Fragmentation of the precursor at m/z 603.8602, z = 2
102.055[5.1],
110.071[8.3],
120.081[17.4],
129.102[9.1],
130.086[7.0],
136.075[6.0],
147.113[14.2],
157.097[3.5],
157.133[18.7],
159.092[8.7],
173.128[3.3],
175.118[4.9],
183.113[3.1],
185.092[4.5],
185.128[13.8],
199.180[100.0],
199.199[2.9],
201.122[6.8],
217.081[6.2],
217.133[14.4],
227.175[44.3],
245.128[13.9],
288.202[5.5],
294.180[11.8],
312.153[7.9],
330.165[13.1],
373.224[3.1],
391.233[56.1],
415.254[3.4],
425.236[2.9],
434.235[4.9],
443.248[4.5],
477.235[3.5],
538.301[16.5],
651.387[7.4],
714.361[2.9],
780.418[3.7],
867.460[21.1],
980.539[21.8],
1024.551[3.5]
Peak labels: a2 (199.180), y3 (391.233), b2 (227.175), y8 (980.539), y7 (867.460), imm(F) (120.081), y4 (538.301), int(FP-28) (217.133), y1 (147.113), int(FP) (245.128), int(LSE) (330.165), y2 (294.180), y1-18 (129.102), int(LSE-18) (312.153), y5 (651.387), y1-17 (130.086), int(LS) (201.122), int(SE) (217.081), imm(E) (102.055), y7(2+) (434.235), int(ILSE) (443.248), int(SEIF) (477.235), int(LS-28) (173.128), y3-18 (373.224), int(LS-18) (183.113)
Leading candidate: IILSEIFPFK (99%)
Modifications: none; Formula: C61H95N11O14; Calculated monoisotopic mass: 1205.7060 Da; Precursor error: -0.1 ppm; Matched intensity: 82%; Bond coverage: 7 of 9; Order taken from the database: S4-E5

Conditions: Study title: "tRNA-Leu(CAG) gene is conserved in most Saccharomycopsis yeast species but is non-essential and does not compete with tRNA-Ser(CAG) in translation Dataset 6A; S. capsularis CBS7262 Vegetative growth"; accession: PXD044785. Organism of origin: Saccharomycopsis capsularis. The study asks whether the conserved tRNA-Leu(CAG) gene in Saccharomycopsis yeasts causes CUG codons to be translated as leucine, particularly during sporulation. This dataset profiles the proteome of vegetatively grown S. capsularis CBS7262. One sample was analysed as a fractionated digest and as a whole cell lysate, to check CUG codon translation by mass spectrometry. Cells scraped from YPD agar; Preomics iST lysis, LysC/trypsin digestion, optional iST column fractionation; C18 nanoLC (60 min for fractions, 180 min for whole lysate) on Q Exactive, DDA top-12 HCD. Recorded for this sample: strain: CBS7262; material: cells; time: vegetative growth, 3 days; medium: YPD agar. The proteins underwent trypsin digestion. MS instrument: Q Exactive | fragmentation: HCD.